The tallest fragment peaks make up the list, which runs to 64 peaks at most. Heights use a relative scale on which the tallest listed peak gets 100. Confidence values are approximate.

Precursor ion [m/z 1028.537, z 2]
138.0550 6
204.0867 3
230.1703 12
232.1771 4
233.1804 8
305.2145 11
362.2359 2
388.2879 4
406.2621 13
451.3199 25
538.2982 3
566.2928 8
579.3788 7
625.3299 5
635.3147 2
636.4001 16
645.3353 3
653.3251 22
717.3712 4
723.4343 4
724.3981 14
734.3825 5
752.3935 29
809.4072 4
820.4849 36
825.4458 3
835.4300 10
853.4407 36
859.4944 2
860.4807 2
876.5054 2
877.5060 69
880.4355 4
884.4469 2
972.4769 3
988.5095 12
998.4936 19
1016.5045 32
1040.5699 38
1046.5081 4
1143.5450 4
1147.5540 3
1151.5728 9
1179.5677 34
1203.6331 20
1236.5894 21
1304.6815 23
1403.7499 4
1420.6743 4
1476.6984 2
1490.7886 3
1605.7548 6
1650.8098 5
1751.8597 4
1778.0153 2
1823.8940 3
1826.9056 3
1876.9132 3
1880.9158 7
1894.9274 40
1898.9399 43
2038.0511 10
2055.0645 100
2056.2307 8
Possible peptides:
1) [TMTpro]-TC[Carbamidomethyl]SVTYYGPSGQK[TMTpro] (prob. 99%)
Modifications: a TMTpro tag on the N-terminus, carbamidomethylation on C2 and a TMTpro tag on K13 | Chemical formula: C78[13C]14H144N18[15N]4O28S | Bond coverage: 12 of 12 | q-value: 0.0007 | Source protein: CD166 antigen (Alcam, O35112) | Taxon: Rattus norvegicus | Measured neutral mass: 2055.059 Da | Stretches of unproven order: none
Explained peaks: 305.21 -> cleaved tag; 406.26 -> b1; 451.32 -> y1; 538.30 -> a2; 566.29 -> b2; 579.38 -> y2; 625.33 -> a3; 635.31 -> b3-H2O; 636.40 -> y3; 653.33 -> b3; 723.43 -> y4; 724.40 -> a4; 734.38 -> b4-H2O; 752.39 -> b4; 820.48 -> y5; 825.45 -> a5; 835.43 -> b5-H2O; 853.44 -> b5; 859.49 -> y6-H2O; 860.48 -> y6-NH3; 877.51 -> y6; 988.51 -> a6; 998.49 -> b6-H2O; 1016.50 -> b6; 1040.57 -> y7; 1151.57 -> a7; 1179.57 -> b7; 1203.63 -> y8; 1236.59 -> b8; 1304.68 -> y9; 1403.75 -> y10; 1420.67 -> b10; 1490.79 -> y11; 1605.75 -> b12; 1650.81 -> y12

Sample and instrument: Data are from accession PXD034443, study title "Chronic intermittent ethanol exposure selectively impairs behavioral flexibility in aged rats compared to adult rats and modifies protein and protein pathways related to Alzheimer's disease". Sample origin: Rattus norvegicus. Experimental condition: material: hippocampus; time: aged (70 weeks old at start); tmt mix: ethanol gavage and water gavage rats; fraction: 7. Proteolysis: trypsin. Analysis was carried out on Q Exactive HF.